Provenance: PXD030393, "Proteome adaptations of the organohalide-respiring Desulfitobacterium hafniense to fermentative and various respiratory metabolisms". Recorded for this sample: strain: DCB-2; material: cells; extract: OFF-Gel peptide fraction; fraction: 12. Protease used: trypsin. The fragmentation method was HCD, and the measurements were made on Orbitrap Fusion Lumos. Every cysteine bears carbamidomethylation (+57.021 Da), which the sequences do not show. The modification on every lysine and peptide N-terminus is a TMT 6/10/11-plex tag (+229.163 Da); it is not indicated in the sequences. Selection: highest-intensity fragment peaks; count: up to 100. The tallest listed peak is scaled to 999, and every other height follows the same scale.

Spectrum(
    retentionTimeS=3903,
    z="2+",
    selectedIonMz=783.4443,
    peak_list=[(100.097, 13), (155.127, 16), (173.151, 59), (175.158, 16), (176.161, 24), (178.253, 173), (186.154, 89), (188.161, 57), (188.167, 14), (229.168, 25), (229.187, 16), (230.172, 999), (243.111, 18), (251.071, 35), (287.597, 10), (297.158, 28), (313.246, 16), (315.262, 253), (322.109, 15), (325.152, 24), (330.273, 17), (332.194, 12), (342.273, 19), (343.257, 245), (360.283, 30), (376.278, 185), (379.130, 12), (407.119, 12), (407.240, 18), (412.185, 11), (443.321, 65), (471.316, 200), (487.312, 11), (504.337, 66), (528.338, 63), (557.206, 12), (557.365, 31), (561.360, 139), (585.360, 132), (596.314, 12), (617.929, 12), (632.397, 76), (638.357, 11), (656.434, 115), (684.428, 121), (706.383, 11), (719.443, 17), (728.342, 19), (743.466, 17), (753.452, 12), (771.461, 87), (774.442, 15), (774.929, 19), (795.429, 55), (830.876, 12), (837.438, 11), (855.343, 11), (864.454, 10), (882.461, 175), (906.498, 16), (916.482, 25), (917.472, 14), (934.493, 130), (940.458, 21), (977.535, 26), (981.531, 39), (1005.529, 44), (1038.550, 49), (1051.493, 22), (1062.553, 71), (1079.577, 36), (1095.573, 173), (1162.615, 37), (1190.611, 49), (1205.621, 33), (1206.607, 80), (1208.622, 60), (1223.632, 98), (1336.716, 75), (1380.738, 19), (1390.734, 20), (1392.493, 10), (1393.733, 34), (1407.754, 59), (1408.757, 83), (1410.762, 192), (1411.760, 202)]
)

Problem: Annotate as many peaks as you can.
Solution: 230.172 = cleaved tag, 243.111 = internal QGG, 251.071 = internal SM[+31.9898], 315.262 = a1, 322.109 = internal SM[+31.9898]A, 343.257 = b1, 376.278 = y1, 379.130 = internal SM[+31.9898]AG, 443.321 = a2, 471.316 = b2, 487.312 = y2-NH3, 504.337 = y2, 528.338 = b3, 557.365 = a4, 561.360 = y3, 585.360 = b4, 632.397 = y4, 656.434 = a5, 684.428 = b5, 743.466 = a6, 753.452 = b6-H2O, 771.461 = b6, 774.442 = precursor-H2O++, 774.929 = precursor-NH3++, 795.429 = y5, 864.454 = y6-H2O, 882.461 = y6, 906.498 = a7, 916.482 = b7-H2O, 917.472 = b7-NH3, 934.493 = b7, 977.535 = a8, 981.531 = y7, 1005.529 = b8, 1038.550 = y8, 1062.553 = b9, 1095.573 = y9, 1162.615 = a10, 1190.611 = b10, 1205.621 = y10-H2O, 1206.607 = y10-NH3, 1223.632 = y10

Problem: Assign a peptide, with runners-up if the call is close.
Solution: LQGGVSM[+31.9898]AGQK (prob. 0.90)

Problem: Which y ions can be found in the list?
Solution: y1, y2, y3, y4, y5, y6, y7, y8, y9 and y10.

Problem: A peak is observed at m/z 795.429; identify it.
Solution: m/z 795.429, ion y5, the last 5 residues (MAGQK), charge 1+.